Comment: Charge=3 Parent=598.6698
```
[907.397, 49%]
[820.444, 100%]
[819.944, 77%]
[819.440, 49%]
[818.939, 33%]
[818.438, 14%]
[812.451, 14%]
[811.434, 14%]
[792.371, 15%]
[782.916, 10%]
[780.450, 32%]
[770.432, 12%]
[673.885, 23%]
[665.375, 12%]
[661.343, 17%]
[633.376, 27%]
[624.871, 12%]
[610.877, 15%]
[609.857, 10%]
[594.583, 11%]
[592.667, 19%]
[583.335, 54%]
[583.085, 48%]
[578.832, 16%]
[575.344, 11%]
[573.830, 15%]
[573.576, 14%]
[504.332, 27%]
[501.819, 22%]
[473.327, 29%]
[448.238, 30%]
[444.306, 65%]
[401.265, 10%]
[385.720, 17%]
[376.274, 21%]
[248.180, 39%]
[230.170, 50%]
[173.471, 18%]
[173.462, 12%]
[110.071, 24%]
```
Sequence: (+229.16)-W(+31.99)QTDDGK(+229.16)PK(+229.16) - 90%
Modifications: a TMT 6/10/11-plex tag on the N-terminus, dioxidation on W1, a TMT 6/10/11-plex tag on K7 and a TMT 6/10/11-plex tag on K9
Formula: C71[13C]12H131N16[15N]3O24
Intensity explained: 33%
Bond coverage: 6 of 8
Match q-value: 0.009
Source protein: Heat shock protein 70-like protein (CTHT_0015230, G0S1X9)
Location: 469-477
Species: Chaetomium thermophilum
Measured neutral mass: 1792.988 Da
Stretches of unproven order: T3-D4, G6-K7
Fragment annotation: 444.306 -> y4++; 230.170 -> cleaved tag; 907.397 -> b5; 448.238 -> b1; 473.327 -> y2; 673.885 -> y8++; 501.819 -> y5++; 376.274 -> y1; 592.667 -> precursor-H2O+++; 661.343 -> b7++; 792.371 -> b4; 665.375 -> y8-NH3++; 609.857 -> y7++

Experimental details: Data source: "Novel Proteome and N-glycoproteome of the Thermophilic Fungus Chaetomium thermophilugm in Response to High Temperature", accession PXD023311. Origin (species): Thermochaetoides thermophila. Sample details: strain: CGMCC 3.17990; material: mycelium; medium: CCM medium; time: 3 days growth; temperature: 30, 50 and 55 °C mixed in one TMT set; fraction: 17. Digestion of the proteins employed trypsin. Peptides were fragmented with HCD and the spectra were recorded on Q Exactive Plus.